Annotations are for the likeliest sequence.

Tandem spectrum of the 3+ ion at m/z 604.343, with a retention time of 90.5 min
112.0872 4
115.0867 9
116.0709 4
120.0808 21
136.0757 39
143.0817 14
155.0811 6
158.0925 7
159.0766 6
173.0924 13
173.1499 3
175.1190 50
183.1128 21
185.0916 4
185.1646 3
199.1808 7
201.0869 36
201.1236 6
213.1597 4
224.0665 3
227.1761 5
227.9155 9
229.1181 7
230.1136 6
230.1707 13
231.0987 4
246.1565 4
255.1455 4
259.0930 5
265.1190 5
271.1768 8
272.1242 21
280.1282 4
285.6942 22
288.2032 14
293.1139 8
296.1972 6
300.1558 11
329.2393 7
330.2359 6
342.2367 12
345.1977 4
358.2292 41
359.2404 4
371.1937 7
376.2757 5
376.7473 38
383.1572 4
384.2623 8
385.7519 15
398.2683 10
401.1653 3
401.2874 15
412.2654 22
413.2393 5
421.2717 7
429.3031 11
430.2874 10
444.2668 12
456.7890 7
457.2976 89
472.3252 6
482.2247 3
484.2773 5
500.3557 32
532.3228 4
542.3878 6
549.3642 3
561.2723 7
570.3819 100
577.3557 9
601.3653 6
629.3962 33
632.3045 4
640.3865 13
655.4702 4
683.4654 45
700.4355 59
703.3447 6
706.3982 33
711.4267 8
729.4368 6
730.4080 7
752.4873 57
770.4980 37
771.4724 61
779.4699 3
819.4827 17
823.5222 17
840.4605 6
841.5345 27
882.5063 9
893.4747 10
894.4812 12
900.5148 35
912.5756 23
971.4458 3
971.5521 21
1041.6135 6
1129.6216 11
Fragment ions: 112.0872 [imm(R-17)]; 120.0808 [imm(F)]; 136.0757 [imm(Y)]; 158.0925 [y1-17]; 175.1190 [y1]; 230.1707 [intact tag]; 246.1565 [y2]; 329.2393 [b1]; 359.2404 [y3]; 430.2874 [b2]; 472.3252 [y4]; 549.3642 [a3]; 577.3557 [b3]; 601.3653 [y5]; 706.3982 [b4]; 730.4080 [y6]; 819.4827 [b5]; 893.4747 [y7]
What it could be:
- (+229.16)-VTFELVYEELLAR (confident)
Bond coverage: 12 of 12 | Protein match: Inter-alpha-trypsin inhibitor heavy chain H4 (ITIH4, Q3T052) | Position in protein: 141-153 | Species: Bos taurus | Measured neutral mass: 1810.007 Da | Stretches of unproven order: none

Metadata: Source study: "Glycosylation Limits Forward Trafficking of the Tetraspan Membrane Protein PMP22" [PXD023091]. Taxonomy: Homo sapiens. The study asks how N-glycosylation and ER quality control factors limit plasma membrane trafficking of PMP22 and its Charcot-Marie-Tooth disease variants. Myc-tagged wild type, glycosylation-deficient N41Q and unstable L16P PMP22 were expressed in HEK293 cells and co-immunoprecipitated with anti-myc beads; interacting proteins were quantified by TMT 6-plex against mock (untagged) controls. The digesting enzyme was trypsin. Tandem mass spectra were obtained by HCD.